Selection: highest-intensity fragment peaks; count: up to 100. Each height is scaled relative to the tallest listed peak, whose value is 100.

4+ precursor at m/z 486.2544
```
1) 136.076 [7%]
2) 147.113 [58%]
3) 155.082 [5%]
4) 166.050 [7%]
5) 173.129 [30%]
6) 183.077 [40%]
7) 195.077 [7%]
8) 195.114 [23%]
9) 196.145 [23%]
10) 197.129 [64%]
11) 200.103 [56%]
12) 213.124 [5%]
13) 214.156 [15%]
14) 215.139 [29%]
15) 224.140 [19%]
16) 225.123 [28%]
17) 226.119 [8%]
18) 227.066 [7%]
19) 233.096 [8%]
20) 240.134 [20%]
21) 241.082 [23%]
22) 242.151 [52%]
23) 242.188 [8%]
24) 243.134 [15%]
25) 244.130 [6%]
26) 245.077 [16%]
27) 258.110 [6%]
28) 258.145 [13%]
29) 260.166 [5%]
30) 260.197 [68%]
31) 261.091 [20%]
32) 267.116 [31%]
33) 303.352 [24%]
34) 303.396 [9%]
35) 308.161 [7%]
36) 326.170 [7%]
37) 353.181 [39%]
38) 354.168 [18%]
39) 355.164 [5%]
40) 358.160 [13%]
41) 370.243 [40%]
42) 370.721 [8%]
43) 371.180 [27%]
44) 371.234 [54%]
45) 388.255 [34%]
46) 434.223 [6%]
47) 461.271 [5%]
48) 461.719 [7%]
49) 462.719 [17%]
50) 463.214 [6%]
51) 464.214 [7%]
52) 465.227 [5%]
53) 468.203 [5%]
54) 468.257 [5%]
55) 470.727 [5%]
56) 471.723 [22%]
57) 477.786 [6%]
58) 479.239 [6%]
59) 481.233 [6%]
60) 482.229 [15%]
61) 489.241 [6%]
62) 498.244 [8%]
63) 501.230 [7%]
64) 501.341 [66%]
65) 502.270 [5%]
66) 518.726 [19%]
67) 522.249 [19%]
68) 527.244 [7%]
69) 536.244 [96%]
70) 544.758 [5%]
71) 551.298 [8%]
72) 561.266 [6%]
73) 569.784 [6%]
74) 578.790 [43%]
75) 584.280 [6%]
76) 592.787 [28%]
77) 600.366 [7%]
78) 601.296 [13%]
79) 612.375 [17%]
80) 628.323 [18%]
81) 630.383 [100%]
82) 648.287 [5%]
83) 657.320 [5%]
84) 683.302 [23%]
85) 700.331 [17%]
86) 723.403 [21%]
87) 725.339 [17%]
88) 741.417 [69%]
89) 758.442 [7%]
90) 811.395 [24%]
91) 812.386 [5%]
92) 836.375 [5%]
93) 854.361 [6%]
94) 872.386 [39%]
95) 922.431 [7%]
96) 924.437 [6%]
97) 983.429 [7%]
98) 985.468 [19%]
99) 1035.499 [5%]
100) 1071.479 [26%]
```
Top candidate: AQKD[-18.0106]EEKMEIQEIQLK, probability 0.55; or AQKDEE[-18.0106]KMEIQEIQLK, probability 0.15; or AQKDE[-18.0106]EKMEIQEIQLK, probability 0.15
The site of the modification is ambiguous.
Precursor neutral mass: 1940.988 Da
Fragment ions for the first candidate:
147.113 → y1
183.077 → b2-NH3
200.103 → b2
214.156 → int. IQ-CO
215.139 → int. EI-CO
225.123 → int. EI-H2O
226.119 → int. KD[-18.0106]
227.066 → int. D[-18.0106]E
233.096 → int. ME-CO
240.134 → int. EK-H2O
242.151 → int. IQ
242.188 → y2-H2O
243.134 → int. EI
258.110 → int. QE
258.145 → int. EK
260.197 → y2
261.091 → int. ME
355.164 → int. KD[-18.0106]E
370.243 → y3-H2O
370.721 → y6-H2O++
371.234 → y3-NH3
388.255 → y3
462.719 → b8-H2O++
463.214 → b8-NH3++
471.723 → b8++
481.233 → b12+++
501.341 → y4
502.270 → int. KMEI
527.244 → b9-H2O++
536.244 → b9++
592.787 → b10++
612.375 → y5-H2O
630.383 → y5
683.302 → b6
741.417 → y6-NH3
758.442 → y6
811.395 → b7
1071.479 → b9

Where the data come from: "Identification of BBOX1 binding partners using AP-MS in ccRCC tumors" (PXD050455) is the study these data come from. The sample was taken from Homo sapiens. Conditions of this sample: material: cell-derived xenograft tumor; extract: HA-agarose immunoprecipitate, tryptic digest. The digest was prepared with trypsin. Which instrument and fragmentation? Q Exactive HF and HCD.